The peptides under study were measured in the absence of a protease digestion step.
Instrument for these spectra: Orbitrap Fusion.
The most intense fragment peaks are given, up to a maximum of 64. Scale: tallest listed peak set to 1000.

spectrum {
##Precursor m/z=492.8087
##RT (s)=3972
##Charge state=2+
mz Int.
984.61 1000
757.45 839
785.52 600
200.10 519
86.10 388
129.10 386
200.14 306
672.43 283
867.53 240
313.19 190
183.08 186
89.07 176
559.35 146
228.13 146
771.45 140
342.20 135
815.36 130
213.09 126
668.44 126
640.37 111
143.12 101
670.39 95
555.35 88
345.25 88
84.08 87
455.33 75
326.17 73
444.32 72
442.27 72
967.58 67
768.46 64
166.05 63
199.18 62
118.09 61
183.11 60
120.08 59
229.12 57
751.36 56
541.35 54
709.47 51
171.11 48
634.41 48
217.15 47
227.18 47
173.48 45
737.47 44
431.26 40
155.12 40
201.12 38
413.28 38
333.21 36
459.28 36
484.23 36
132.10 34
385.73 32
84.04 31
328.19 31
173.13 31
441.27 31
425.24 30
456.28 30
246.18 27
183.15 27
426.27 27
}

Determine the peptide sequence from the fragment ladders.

Precursor (2+) at m/z 492.8087: neutral mass 983.603 Da.

Stepping through the y ions from the C-terminus, beginning from water plus a proton (19.018):
y1 118.09: +99.07 = V
y2 217.15: +99.06 = V
y3 345.25: +128.10 = K
y4 444.32: +99.07 = V
y5 559.35: +115.03 = D
y6 672.43: +113.08 = L/I
y7 785.52: +113.09 = L/I
From the final y ion to the full peptide (MH+): 199.09 = a gap, perhaps A + Q

b ladder, read from the N-terminal end, beginning with a proton (1.007):
b2 200.10: +199.09 = a gap, perhaps A + Q
b3 313.19: +113.09 = L/I
b4 426.27: +113.08 = L/I
b6 640.37: +214.10 = a gap, perhaps D + V
b7 768.46: +128.09 = K
b8 867.53: +99.07 = V
From the last b ion to the whole peptide (MH+, less water): 99.07 = V

Result: [gap 199.09]LLDVKVV, incomplete where a mass is shown. Each L may be isoleucine.

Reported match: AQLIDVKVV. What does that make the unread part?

The gap of 199.09 is AQ, calculated 199.096.
Peptide mass: 983.602 Da (calculated).

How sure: 0.99
Identified fragments:
immonium Q-NH3 84.04
immonium K-NH3 84.08
immonium L/I 86.10
y1 118.09
b2-NH3 183.08
b2 200.10
y2 217.15
b3 313.19
int. IDV 328.19
int. LID 342.20
y3 345.25
b4 426.27
int. LIDV 441.27
int. DVKV 442.27
y4 444.32
int. IDVK 456.28
y5 559.35
b6 640.37
y6 672.43
b7 768.46
y7 785.52
b8 867.53
parent 984.61